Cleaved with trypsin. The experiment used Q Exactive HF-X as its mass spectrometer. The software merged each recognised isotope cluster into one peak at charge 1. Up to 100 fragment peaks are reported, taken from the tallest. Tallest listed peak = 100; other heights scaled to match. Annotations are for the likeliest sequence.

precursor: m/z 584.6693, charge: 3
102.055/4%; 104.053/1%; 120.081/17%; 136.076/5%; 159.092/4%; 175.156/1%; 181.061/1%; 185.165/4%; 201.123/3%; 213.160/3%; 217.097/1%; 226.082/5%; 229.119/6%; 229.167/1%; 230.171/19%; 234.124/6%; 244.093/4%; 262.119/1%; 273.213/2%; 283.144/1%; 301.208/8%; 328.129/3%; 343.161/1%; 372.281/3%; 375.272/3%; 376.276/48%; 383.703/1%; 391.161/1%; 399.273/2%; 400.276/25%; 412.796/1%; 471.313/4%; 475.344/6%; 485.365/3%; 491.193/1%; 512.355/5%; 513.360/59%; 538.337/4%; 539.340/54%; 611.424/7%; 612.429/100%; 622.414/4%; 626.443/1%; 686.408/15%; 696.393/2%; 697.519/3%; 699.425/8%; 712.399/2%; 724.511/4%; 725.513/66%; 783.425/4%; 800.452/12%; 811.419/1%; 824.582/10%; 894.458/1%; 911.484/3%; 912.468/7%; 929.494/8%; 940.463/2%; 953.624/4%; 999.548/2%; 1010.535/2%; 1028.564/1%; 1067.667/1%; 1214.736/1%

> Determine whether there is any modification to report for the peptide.
Yes, the peptide is modified: a TMT 6/10/11-plex tag on the N-terminus and a TMT 6/10/11-plex tag on K11.

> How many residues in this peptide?
Residues: 11.

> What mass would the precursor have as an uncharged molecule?
The m/z less the proton mass (1.00728), all multiplied by 3, is 1750.986 Da.

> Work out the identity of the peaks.
104.053 imm(M)
120.081 imm(F)
159.092 imm(W)
230.171 intact tag
273.213 a1
301.208 b1
376.276 y1
471.313 b3
475.344 y2
622.414 y3
699.425 b5
999.548 b7

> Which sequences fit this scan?
[TMT6plex]-AGLIDWNMFVK[TMT6plex] (confidence 99%)